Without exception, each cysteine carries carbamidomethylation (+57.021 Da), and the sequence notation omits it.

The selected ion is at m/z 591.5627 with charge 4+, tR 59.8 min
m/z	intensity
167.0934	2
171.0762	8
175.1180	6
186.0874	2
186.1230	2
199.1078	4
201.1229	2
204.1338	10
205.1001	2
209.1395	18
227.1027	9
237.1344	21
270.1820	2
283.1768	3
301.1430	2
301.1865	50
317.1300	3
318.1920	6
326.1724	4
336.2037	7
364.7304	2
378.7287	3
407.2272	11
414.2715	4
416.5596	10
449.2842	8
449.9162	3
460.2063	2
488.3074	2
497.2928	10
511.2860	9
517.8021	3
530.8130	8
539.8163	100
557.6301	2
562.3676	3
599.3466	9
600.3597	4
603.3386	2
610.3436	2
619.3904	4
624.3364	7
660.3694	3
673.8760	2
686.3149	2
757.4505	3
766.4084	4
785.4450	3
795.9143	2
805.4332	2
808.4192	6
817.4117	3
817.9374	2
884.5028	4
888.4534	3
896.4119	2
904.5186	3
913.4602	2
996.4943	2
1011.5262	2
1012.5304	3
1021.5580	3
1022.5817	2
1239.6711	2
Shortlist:
1) HVVLIGHAGHPEVEGTMGQIPGK: 99%
Molecular formula: C104H167N31O30S
Explained intensity: 49%
Backbone bonds with an ion: 16 of 22
Protein: 4-hydroxy-3-methylbut-2-enyl diphosphate reductase (ispH, Q1LFP0)
Residues: 115-137
Observed mass: 2362.222 Da
Order not shown by the fragments: H1-V2, A8-G9, P11-E12, G15-T16, G18-Q19, G22-K23
Labelled peaks: 204.1338 y2 +GK, 301.1865 y3 +P, 414.2715 y4 +I, 599.3466 y6 +GQ, 888.4534 y9 +GTM, 237.1344 b2 +HV, 336.2037 b3 +V, 449.2842 b4 +L, 562.3676 b5 +I, 619.3904 b6 +G, 378.7287 b7 2+ +H, 884.5028 b9 +AG, 1021.5580 b10 +H, 511.2860 b10 2+, 624.3364 b12 2+ +PE, 416.5596 b12 3+, 673.8760 b13 2+ +V, 817.4117 b16 2+ +EGT, 186.1230 y2-H2O, 283.1768 y3-H2O, 318.1920 b3-H2O, 808.4192 b16-H2O 2+, 209.1395 a2, 186.0874 int(GQ), 199.1078 int(PE-CO), 227.1027 int(PE), 326.1724 int(PEV)

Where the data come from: The sample material stems from Cupriavidus metallidurans CH34. Digestion enzyme: trypsin. Tandem mass spectra were obtained on Orbitrap Exploris 480 by means of HCD fragmentation.